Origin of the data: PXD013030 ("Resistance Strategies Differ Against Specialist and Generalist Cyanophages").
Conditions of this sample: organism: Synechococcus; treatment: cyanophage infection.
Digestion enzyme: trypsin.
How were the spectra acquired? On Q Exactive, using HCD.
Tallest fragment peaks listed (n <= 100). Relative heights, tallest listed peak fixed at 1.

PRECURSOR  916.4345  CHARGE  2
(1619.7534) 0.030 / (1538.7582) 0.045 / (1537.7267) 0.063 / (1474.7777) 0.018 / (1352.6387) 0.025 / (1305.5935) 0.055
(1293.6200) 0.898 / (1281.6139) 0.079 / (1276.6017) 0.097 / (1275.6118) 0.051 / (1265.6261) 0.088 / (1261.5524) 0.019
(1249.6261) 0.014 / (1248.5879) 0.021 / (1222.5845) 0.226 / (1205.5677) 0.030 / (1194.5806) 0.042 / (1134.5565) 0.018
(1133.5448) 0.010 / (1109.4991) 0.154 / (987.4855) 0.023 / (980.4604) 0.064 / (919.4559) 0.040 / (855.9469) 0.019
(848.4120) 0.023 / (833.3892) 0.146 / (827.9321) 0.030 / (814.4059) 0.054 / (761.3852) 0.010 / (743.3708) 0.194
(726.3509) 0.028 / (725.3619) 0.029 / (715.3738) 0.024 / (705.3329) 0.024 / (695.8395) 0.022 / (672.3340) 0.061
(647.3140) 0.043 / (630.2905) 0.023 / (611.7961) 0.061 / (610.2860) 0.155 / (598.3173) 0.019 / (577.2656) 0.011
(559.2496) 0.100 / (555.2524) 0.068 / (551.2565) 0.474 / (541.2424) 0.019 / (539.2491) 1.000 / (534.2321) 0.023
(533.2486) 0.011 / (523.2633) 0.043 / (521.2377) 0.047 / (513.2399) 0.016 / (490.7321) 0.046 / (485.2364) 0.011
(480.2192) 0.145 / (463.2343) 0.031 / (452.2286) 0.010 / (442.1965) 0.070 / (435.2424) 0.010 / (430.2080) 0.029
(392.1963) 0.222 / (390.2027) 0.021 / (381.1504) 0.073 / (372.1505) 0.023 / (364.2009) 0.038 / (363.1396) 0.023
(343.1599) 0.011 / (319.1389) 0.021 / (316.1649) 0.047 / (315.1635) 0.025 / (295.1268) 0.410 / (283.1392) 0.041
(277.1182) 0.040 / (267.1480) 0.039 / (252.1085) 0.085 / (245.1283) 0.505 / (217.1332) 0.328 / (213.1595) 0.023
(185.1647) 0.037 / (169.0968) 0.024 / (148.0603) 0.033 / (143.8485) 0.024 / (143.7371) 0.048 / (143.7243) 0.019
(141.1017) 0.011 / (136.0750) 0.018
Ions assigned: 148.06: y1 +E, 295.13: y2 +F, 442.20: y3 +F, 539.25: y4 +P, 610.29: y5 +A, 1281.61: y11, 1352.64: y12 +A, 252.11: b2 +HN, 381.15: b3 +E, 480.22: b4 +V, 551.26: b5 +A, 705.33: b7 +PG, 833.39: b8 +Q, 980.46: b9 +F, 490.73: b9++, 1109.50: b10 +E, 555.25: b10++, 1222.58: b11 +I, 611.80: b11++, 1293.62: b12 +A, 647.31: b12++, 695.84: b13++ +P, 277.12: y2-H2O, 521.24: y4-H2O, 363.14: b3-H2O, 533.25: b5-H2O, 534.23: b5-NH3, 1275.61: b12-H2O, 1276.60: b12-NH3, 523.26: a5, 1194.58: a11, 1265.63: a12, 141.10: internal AP-CO, 169.10: internal AP, 217.13: internal PF-CO, 245.13: internal PF, 283.14: internal PGQ, 316.16: internal APF, 343.16: internal NEV, 390.20: internal FEI, 392.20: internal PFF, 430.21: internal PGQF, 463.23: internal APFF, 559.25: internal PGQFE, 672.33: internal PGQFEI
Suggested sequence: HNEVAPGQFEIAPFFE
Match probability: 0.99
Alternative assignments: none in contention
Modifications: none | Formula: C86H118N20O25 | Theoretical neutral mass: 1830.8577 Da | Precursor error: -1.8 ppm | Matched intensity: 83% | Backbone bonds with an ion: 13 of 15 | Measured neutral mass: 1830.854 Da